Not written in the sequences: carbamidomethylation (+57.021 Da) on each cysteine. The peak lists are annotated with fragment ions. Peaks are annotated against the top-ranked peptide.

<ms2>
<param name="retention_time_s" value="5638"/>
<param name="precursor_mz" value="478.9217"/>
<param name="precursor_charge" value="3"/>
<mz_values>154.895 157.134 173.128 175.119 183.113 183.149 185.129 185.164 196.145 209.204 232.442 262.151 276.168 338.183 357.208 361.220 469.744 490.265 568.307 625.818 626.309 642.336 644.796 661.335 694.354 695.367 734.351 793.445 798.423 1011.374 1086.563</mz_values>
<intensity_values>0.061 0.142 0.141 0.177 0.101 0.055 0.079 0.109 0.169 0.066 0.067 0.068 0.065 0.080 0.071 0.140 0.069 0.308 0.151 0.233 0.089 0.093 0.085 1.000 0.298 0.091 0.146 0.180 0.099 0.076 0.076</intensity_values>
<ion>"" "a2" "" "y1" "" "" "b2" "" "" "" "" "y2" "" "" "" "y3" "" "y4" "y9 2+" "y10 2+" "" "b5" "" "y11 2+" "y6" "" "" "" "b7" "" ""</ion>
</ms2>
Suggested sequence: IADRWVGFEVSR (99%)
PTMs: none | Molecular formula: C65H99N19O18 | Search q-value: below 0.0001 | Source protein: Reverse gyrase 1 (rgy1, O67037) | Protein positions: 756-767 | Species: Aquifex aeolicus | Precursor neutral mass: 1433.743 Da | Order not shown by the fragments: R4-W5

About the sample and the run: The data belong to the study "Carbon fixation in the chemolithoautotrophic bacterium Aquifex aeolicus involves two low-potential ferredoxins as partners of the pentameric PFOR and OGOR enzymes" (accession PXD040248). Derived from Aquifex aeolicus. Experimental condition: strain: VF5; material: cells; medium: SME mineral medium with H2/CO2 and thiosulfate; time: late exponential phase; extract: soluble fraction. The digesting enzyme was trypsin. Precursors were fragmented using HCD; instrument: Q Exactive.